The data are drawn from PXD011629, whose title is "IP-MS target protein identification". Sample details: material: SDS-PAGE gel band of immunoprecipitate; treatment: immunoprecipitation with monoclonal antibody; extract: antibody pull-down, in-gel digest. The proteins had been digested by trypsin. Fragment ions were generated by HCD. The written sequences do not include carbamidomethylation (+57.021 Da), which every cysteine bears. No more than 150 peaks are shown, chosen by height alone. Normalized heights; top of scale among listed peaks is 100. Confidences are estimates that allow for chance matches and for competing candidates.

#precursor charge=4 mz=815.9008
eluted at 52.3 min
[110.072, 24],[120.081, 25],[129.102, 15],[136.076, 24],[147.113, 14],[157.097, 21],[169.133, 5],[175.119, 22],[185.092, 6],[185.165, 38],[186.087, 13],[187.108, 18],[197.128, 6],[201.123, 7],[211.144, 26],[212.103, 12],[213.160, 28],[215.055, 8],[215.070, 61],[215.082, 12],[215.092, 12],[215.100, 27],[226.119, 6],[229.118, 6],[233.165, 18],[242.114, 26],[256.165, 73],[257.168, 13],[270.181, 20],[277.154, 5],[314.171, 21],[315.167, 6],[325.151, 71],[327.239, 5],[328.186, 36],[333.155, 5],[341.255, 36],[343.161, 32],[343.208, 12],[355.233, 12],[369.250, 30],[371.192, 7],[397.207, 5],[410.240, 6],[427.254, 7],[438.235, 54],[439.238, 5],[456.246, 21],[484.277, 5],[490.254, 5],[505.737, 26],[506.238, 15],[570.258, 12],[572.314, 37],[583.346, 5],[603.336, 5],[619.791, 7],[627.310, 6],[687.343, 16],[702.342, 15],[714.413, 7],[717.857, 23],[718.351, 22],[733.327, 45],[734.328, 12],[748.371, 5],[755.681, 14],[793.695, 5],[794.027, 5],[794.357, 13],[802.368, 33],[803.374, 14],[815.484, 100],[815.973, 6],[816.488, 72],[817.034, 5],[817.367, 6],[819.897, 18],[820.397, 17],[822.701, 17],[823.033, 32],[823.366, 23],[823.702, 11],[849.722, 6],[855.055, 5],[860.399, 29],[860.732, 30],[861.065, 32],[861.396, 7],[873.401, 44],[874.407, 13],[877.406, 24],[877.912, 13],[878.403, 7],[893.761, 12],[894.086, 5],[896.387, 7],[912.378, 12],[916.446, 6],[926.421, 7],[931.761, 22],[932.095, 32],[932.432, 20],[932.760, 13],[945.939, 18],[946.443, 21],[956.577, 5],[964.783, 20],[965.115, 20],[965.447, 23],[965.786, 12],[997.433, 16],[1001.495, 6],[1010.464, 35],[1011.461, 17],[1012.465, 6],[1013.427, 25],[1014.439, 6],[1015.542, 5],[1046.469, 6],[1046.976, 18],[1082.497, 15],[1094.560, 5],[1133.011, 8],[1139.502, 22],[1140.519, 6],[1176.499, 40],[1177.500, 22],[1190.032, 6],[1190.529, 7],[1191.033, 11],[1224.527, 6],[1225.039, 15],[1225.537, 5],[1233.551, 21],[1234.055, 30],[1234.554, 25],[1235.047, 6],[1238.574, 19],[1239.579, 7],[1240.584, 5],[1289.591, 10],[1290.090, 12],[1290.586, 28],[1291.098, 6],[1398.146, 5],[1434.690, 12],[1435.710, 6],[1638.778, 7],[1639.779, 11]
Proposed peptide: VGVIVDVLSDTASNHN[+0.9840]GFPVVEHADDTQPAR [firm, 98%]
Elemental formula: C140H218N40O50
Error: -0.1 ppm
Precursor neutral mass: 3259.574 Da
Residues the ladder does not order: V1-G2, D10-A12, S13-N14, G17-F18, P19-V20, T27-Q28, P29-A30
Identified fragments: 256.165: b3 | 873.401: y8 | 572.314: y5 | 341.255: a4 | 328.186: internal-IVD | 1010.464: y9 | 802.368: y7 | 823.033: y23³⁺ M+1 | 932.095: y26³⁺ M+1 | 861.065: y24³⁺ M+2 | 860.732: y24³⁺ M+1 | 369.250: b4 | 1234.055: y23²⁺ M+1 | 860.399: y24³⁺ | 505.737: y9²⁺ | 1234.554: y23²⁺ M+2 | 120.081: Imm-F | 877.406: y16²⁺ | 110.072: Imm-H | 965.447: y27³⁺ M+2 | 717.857: y13²⁺ | 823.366: y23³⁺ M+2 | 1139.502: y10 | 175.119: y1 | 931.761: y26³⁺ | 314.171: internal-VDV | 1233.551: y23²⁺ | 157.097: b2 | 946.443: y17²⁺ M+1 | 932.432: y26³⁺ M+2 | 964.783: y27³⁺ | 965.115: y27³⁺ M+1 | 270.181: internal-GVI | 1238.574: y11 | 945.939: y17²⁺ | 819.897: y15²⁺ | 1011.461: y9 M+1 | 822.701: y23³⁺ | 820.397: y15²⁺ M+1 | 687.343: y6 | 1225.039: y23-NH3²⁺ | 506.238: y9²⁺ M+1 | 129.102: a2 | 803.374: y7 M+1 | 257.168: b3 M+1 | 794.357: y22³⁺ M+2 | 874.407: y8 M+1 | 877.912: y16²⁺ M+1 | 932.760: y26³⁺ M+3 | 570.258: y10²⁺ | 965.786: y27³⁺ M+3 | 343.208: y3 | 1434.690: y13 | 823.702: y23³⁺ M+3 | 1639.779: y15 M+1 | 1191.033: y22²⁺ M+2 | 427.254: internal-VIVD | 1190.529: y22²⁺ M+1 | 619.791: y11²⁺ | 1638.778: y15 | 1239.579: y11 M+1 | 861.396: y24³⁺ M+3 | 1190.032: y22²⁺ | 1012.465: y9 M+2 | 1235.047: y23²⁺ M+3 | 1046.469: y19²⁺ | 583.346: b6 | 794.027: y22³⁺ M+1 | 793.695: y22³⁺ | 1240.584: y11 M+2 | 1225.537: y23-NH3²⁺ M+1